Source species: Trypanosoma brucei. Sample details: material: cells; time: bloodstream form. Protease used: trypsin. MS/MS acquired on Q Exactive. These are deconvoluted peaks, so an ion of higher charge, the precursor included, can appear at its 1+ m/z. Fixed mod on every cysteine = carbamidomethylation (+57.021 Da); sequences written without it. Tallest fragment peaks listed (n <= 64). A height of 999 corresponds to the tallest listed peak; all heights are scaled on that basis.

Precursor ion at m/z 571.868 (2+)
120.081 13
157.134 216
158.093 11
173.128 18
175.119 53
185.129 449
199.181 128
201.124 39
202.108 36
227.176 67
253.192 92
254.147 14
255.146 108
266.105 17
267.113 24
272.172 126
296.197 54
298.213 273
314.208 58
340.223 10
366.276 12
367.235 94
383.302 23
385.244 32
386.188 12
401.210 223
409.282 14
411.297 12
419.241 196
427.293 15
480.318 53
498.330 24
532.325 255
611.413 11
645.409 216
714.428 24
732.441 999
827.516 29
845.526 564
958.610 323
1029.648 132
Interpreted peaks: 175.119 y1 +R, 272.172 y2 +P, 419.241 y3 +F, 532.325 y4 +L, 645.409 y5 +L, 732.441 y6 +S, 845.526 y7 +L, 958.610 y8 +L, 1029.648 y9 +A, 185.129 b2 +LA, 298.213 b3 +L, 411.297 b4 +L, 498.330 b5 +S, 611.413 b6 +L, 158.093 y1-NH3, 255.146 y2-NH3, 714.428 y6-H2O, 827.516 y7-H2O, 480.318 b5-H2O, 157.134 a2, 383.302 a4, 173.128 internal-LS-CO, 199.181 internal-LL-CO, 201.124 internal-LS, 227.176 internal-LL, 296.197 internal-LLS-H2O, 314.208 internal-LLS, 385.244 internal-ALLS, 427.293 internal-LLSL, 120.081 Imm-F
Best match: LALLSLLFPR
Probability correct: 0.99
Lower-ranked matches: n/a
PTMs: none; Elemental formula: C56H95N13O12; Theoretical neutral mass: 1141.7223 Da; Share of listed intensity explained: 89%; Residues whose order the peaks leave open: none